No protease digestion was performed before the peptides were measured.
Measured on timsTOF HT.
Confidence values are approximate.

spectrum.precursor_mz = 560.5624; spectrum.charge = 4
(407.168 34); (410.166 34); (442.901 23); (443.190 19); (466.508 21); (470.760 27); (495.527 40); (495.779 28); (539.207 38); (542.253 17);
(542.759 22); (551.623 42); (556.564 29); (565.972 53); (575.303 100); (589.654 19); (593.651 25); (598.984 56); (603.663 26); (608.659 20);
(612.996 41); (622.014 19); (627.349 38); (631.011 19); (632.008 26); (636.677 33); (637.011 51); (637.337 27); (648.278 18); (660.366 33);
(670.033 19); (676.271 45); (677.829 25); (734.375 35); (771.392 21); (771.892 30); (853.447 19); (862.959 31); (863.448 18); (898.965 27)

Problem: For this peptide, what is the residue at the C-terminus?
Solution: Threonine, T.

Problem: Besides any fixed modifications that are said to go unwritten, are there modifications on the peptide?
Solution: Yes, namely acetylation on the N-terminus.

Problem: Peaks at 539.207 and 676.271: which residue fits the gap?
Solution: Gap 137.064: histidine (H), residue mass 137.059.

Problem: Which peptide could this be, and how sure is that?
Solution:
#1 (ac)-THEEHHAAKTLGIGKAIAVLT (99%)

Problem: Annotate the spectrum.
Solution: 410.17 b3, 539.21 b4, 676.27 b5, 407.17 b6++, 542.25 b9++, 677.83 b12++, 734.38 b13++, 551.62 b15+++, 575.30 b16+++, 613.00 b17+++, 636.68 b18+++, 853.45 b16-H2O++, 648.28 a5, 542.76 b9++ 13C, 637.01 b18+++ 13C

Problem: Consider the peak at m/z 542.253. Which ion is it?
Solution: m/z 542.253 is assigned as b9++, that is, the first 9 residues (THEEHHAAK), charge 2+.

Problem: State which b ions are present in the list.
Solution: b3, b4, b5, b6, b9, b12, b13, b15, b16, b17 and b18.

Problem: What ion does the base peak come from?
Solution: Ion b16+++ is the peak at m/z 575.303: the first 16 residues (THEEHHAAKTLGIGKA), charge 3+.